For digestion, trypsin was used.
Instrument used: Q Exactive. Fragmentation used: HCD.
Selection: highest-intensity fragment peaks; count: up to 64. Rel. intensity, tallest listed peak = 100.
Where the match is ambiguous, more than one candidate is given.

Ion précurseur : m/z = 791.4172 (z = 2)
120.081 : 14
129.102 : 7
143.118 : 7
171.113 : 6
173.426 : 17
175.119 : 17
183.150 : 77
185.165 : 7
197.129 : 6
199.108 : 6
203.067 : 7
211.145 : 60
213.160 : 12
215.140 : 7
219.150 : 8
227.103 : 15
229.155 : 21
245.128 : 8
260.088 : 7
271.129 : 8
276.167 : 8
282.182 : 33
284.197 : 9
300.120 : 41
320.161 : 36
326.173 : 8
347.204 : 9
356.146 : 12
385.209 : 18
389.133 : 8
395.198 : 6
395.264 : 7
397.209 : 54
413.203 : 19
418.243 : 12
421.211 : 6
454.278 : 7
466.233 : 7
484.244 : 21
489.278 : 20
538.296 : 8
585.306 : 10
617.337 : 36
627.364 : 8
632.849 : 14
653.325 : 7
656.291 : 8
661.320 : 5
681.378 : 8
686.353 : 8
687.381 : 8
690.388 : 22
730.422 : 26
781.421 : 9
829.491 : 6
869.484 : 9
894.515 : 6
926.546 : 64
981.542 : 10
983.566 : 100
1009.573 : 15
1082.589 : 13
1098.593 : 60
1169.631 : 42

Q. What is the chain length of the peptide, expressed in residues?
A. A total of 16 residues.

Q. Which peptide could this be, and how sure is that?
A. SDPLADGPVIQAAATR (99%)

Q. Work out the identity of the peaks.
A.
175.119 y1
183.150 PL-28 internal
185.165 VI-28 internal
197.129 PV internal
203.067 b2
211.145 PL internal
213.160 VI internal
276.167 y2
282.182 PLA internal
300.120 b3
326.173 DPL internal
347.204 y3
385.209 a4
395.198 b4-18
397.209 DPLA internal
413.203 b4
418.243 y4
466.233 b5-18
484.244 b5
489.278 y5
617.337 y6
656.291 b7
681.378 y14-18^2
690.388 y14^2
730.422 y7
829.491 y8
926.546 y9
983.566 y10
1098.593 y11
1169.631 y12

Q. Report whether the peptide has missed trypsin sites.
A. None were missed.